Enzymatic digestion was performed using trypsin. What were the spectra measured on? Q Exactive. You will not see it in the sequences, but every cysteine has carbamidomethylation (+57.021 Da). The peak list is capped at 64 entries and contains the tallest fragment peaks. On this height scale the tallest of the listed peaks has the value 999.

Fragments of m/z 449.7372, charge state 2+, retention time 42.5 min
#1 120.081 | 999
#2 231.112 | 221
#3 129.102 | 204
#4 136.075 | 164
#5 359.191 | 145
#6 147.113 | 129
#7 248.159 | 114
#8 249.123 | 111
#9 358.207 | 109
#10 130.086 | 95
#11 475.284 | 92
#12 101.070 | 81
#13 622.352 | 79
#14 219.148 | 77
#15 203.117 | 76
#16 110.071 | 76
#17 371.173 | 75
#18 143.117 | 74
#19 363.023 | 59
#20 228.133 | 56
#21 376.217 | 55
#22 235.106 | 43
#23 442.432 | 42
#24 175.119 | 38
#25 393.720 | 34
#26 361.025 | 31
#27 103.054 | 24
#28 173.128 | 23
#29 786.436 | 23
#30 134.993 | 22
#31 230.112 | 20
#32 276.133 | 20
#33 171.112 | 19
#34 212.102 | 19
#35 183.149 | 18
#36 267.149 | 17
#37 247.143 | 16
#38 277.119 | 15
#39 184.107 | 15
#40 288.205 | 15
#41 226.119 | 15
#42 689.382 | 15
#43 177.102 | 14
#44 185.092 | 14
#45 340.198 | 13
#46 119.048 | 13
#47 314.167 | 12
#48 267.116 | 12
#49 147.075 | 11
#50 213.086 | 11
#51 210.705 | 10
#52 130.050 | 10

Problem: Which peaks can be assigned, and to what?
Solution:
147.11  y1
248.16  y2
376.22  y3
475.28  y4
622.35  y5
277.12  b2
129.10  y1-H2O
130.09  y1-NH3
358.21  y3-H2O
359.19  y3-NH3
249.12  a2
212.10  int QT-H2O
219.15  int FV-CO
228.13  int VQ
230.11  int QT
247.14  int FV
101.07  immonium Q
120.08  immonium F

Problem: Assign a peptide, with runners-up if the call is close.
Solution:
1) EFFVQTK	near certain, 99%